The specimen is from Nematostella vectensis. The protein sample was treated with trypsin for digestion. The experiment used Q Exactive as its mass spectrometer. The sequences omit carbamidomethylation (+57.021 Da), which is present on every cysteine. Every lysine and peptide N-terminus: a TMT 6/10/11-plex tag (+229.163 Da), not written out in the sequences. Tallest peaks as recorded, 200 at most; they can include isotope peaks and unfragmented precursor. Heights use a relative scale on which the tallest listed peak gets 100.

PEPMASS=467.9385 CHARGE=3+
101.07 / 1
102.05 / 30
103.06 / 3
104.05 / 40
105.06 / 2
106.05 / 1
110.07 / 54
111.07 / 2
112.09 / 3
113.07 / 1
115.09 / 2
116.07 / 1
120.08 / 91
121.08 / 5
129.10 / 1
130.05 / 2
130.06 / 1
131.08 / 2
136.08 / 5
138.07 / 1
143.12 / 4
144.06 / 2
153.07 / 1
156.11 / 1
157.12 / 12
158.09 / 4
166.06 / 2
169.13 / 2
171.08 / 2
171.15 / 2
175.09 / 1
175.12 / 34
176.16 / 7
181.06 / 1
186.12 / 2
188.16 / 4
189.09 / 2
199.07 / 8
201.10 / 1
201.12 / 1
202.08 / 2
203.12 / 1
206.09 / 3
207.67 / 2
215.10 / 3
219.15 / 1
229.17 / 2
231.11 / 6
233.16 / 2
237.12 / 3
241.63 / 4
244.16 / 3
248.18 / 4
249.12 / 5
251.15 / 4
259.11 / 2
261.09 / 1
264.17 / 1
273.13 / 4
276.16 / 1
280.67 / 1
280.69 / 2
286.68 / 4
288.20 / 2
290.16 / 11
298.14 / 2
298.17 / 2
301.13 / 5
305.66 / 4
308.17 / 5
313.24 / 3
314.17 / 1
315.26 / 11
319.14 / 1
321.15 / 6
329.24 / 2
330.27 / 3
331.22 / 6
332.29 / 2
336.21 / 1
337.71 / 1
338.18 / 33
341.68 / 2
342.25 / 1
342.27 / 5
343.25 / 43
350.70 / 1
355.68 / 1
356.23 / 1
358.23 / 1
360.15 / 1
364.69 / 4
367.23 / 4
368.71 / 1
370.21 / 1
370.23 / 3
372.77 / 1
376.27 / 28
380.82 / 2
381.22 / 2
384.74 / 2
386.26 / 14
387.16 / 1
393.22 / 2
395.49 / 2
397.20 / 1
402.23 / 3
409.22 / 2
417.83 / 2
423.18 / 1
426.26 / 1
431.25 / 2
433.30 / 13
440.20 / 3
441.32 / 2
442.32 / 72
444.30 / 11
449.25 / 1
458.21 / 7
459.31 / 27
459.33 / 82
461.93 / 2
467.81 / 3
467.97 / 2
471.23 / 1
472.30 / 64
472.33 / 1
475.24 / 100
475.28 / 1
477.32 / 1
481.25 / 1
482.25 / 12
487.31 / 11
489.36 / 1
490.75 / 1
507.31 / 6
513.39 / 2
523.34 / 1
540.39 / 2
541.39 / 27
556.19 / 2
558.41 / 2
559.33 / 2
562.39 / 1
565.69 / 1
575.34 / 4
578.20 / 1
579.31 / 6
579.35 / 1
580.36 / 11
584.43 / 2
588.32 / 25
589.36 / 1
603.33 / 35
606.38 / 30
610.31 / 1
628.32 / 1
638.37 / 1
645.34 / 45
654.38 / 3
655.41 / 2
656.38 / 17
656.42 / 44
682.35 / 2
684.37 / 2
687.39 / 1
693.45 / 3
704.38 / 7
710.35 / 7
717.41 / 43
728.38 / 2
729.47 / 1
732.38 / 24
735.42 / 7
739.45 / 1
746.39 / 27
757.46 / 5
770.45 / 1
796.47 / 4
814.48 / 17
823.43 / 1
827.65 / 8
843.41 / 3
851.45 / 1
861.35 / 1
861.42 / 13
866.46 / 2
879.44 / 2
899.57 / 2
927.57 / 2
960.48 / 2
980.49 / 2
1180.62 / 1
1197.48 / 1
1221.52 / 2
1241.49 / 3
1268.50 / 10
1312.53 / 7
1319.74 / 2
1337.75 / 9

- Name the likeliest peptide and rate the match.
  - LVVDTGLHYR - confident, 99%

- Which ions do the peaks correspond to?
  y1 (175.12); y2 (338.18); y3 (475.24); y4 (588.32); y5 (645.34); y6 (746.39); y7 (861.42); y8 (960.48); b1 (343.25); b2 (442.32); b3 (541.39); b4 (656.42); b5 (757.46); b6 (814.48); b7 (927.57); y1-NH3 (158.09); y2-NH3 (321.15); y3-NH3 (458.21); y5-NH3 (628.32); y6-H2O (728.38); y6-H2O²⁺ (364.69); y7-H2O (843.41); b5-H2O (739.45); b6-H2O (796.47); a1 (315.26); a3 (513.39); a5 (729.47); a7 (899.57); precursor-H2O³⁺ (461.93); internal VD (215.10); internal LH (251.15); internal HY-CO (273.13); internal HY (301.13); internal GLH (308.17); internal VVD (314.17); internal TGLH (409.22); internal GLHY (471.23); imm H (110.07); imm R-NH3 (112.09); imm Y (136.08); imm H 13C (111.07)

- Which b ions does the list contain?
  b1, b2, b3, b4, b5, b6 and b7.

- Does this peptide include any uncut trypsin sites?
  Zero missed sites.

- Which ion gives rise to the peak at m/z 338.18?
  m/z 338.18 is assigned as y2, that is, the last 2 residues (YR), charge 1+.

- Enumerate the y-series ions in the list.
  y1, y2, y3, y4, y5, y6, y7 and y8.